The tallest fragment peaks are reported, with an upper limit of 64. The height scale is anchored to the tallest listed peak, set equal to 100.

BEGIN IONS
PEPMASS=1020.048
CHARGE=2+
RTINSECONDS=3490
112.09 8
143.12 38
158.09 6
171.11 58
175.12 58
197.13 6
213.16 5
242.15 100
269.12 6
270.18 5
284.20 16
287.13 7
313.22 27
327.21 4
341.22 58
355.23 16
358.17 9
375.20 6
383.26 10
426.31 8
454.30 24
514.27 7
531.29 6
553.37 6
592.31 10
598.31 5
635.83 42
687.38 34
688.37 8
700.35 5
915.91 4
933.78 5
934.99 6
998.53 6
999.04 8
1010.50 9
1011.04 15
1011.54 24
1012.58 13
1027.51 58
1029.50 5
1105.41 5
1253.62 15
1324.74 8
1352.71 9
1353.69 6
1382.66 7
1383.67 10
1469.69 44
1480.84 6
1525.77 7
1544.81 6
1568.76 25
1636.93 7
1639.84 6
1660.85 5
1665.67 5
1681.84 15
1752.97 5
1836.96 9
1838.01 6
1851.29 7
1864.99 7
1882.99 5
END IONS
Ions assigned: 112.09 imm R-NH3 | 143.12 a2 | 158.09 y1-NH3 | 171.11 b2 | 175.12 y1 | 213.16 VL internal | 242.15 b3 | 284.20 AVL internal | 287.13 y2-NH3 | 313.22 a4 | 341.22 b4 | 358.17 y3-NH3 | 375.20 y3 | 383.26 VAVL internal | 426.31 a5 | 454.30 b5 | 514.27 y11^2+ | 531.29 y5 | 553.37 b6 | 592.31 y12^2+ | 635.83 y13^2+ | 687.38 y7 | 700.35 y14^2+ | 934.99 y19^2+ | 1010.50 y11-NH3 | 1011.04 precursor-H2O^2+ | 1011.54 precursor-NH3^2+ | 1012.58 b10 | 1027.51 y11 | 1253.62 y13-NH3 | 1352.71 b14 | 1382.66 y14-NH3 | 1383.67 y14-NH3 isotope | 1469.69 y15-NH3 | 1568.76 y16-NH3 | 1681.84 y17-NH3 | 1864.99 b20
Candidate: AVAVLVSESRPGGEGVGVAER
Confidence in the match: 99%
Chemical formula: C86H147N27O30; Theoretical neutral mass: 2038.0807 Da; Intensity explained: 83%; Backbone bonds with an ion: 13 of 20; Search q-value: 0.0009

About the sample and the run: Derived from Haloferax volcanii. The proteins had been digested by trypsin. Setup: LTQ Orbitrap Velos, HCD.